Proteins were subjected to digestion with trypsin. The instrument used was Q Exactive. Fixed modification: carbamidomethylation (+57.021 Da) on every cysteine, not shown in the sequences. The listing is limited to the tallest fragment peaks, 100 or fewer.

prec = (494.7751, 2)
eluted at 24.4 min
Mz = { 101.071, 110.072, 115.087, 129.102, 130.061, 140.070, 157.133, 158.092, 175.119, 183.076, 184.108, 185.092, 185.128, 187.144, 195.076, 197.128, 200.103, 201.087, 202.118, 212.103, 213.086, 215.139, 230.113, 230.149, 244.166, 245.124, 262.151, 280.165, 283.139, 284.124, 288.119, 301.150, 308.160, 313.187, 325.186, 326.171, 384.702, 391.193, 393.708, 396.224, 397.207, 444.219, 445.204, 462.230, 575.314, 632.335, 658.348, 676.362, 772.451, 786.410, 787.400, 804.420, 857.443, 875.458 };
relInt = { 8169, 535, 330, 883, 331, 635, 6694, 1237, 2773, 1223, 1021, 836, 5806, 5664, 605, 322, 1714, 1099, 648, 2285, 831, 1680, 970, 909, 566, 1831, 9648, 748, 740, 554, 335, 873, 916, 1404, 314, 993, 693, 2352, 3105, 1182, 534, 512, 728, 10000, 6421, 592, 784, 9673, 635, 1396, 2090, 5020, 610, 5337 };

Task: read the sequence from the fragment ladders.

The precursor at m/z 494.7751, charge 2+, has a neutral mass of 987.536 Da.

y series from the C-terminal end, starting value H2O + H+ (19.018):
y1 175.119: +156.101 = R
y2 262.151: +87.032 = S
y3 391.193: +129.042 = E
y4 462.230: +71.037 = A
y5 575.314: +113.084 = L/I
y6 676.362: +101.048 = T
y7 804.420: +128.058 = Q
y8 875.458: +71.038 = A
End of the y ladder to MH+: 113.08 = L/I

b ladder (N-terminus first), start = proton (1.007):
b2 185.128: +184.121 = a gap that may be A + L/I (this step gives no order)
b3 313.187: +128.059 = Q

Answer: the peptide is IAQTIAESR, with calculated mass 987.535 Da. The mass differences alone cannot distinguish L from I.

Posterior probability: 99%
Identified fragments:
m/z 462.23: y4
m/z 676.36: y6
m/z 262.15: y2
m/z 101.07: immonium Q
m/z 157.13: a2
m/z 575.31: y5
m/z 185.13: b2
m/z 187.14: internal TI-CO
m/z 875.46: y8
m/z 804.42: y7
m/z 393.71: y7-H2O++
m/z 175.12: y1
m/z 391.19: y3
m/z 212.10: internal QT-H2O
m/z 787.40: y7-NH3
m/z 245.12: y2-NH3
m/z 200.10: internal AQ
m/z 215.14: internal TI
m/z 313.19: b3
m/z 786.41: y7-H2O
m/z 158.09: y1-NH3
m/z 183.08: internal AE-H2O
m/z 396.22: b4-H2O
m/z 201.09: internal AE
m/z 230.11: internal QT
m/z 301.15: internal AQT
m/z 658.35: y6-H2O
m/z 283.14: internal AQT-H2O
m/z 445.20: y4-NH3
m/z 202.12: internal QT-CO
m/z 857.44: y8-H2O
m/z 397.21: b4-NH3
m/z 444.22: y4-H2O
m/z 288.12: internal AES
m/z 197.13: internal TI-H2O